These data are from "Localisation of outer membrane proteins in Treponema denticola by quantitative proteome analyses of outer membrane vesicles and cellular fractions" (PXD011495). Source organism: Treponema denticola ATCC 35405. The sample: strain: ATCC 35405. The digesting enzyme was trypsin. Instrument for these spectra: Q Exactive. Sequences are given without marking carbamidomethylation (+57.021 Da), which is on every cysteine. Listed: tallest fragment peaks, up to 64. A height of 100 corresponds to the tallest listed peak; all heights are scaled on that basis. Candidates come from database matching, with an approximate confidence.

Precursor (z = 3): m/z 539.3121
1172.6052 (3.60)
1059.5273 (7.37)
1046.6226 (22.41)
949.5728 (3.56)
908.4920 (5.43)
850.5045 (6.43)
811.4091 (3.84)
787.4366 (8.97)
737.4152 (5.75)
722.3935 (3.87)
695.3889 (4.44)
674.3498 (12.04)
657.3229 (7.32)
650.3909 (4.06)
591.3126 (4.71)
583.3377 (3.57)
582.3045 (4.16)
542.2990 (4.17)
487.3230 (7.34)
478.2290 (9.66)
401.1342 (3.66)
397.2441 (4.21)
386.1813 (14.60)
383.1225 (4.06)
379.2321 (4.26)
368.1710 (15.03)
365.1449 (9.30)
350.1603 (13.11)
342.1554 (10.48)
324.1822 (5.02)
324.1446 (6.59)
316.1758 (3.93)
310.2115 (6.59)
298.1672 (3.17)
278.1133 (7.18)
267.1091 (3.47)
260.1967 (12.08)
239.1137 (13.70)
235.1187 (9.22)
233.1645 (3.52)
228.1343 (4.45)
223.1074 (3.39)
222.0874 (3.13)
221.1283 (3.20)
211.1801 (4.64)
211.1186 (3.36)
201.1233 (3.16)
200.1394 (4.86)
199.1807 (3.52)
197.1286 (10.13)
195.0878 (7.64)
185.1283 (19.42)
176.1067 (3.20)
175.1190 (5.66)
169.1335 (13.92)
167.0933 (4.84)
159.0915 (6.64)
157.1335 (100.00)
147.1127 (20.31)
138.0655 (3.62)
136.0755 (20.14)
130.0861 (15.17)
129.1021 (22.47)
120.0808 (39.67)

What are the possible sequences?
* ALFTHPVLSYNILK	0.99

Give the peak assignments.
147.1127 y1 | 260.1967 y2 | 487.3230 y4 | 650.3909 y5 | 737.4152 y6 | 850.5045 y7 | 949.5728 y8 | 1046.6226 y9 | 185.1283 b2 | 129.1021 y1-18 | 130.0861 y1-17 | 583.3377 y10-18^2+ | 157.1335 a2 | 169.1335 internal PV-28 | 197.1286 internal PV | 200.1394 internal NI-28 | 201.1233 internal LS | 211.1186 internal TH-28 | 228.1343 internal NI | 235.1187 internal HP | 239.1137 internal TH | 278.1133 internal YN | 310.2115 internal PVL | 365.1449 internal SYN | 368.1710 internal FTH-18 | 386.1813 internal FTH | 397.2441 internal PVLS | 478.2290 internal LSYN | 674.3498 internal PVLSYN | 120.0808 immonium F | 136.0755 immonium Y

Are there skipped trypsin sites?
Zero.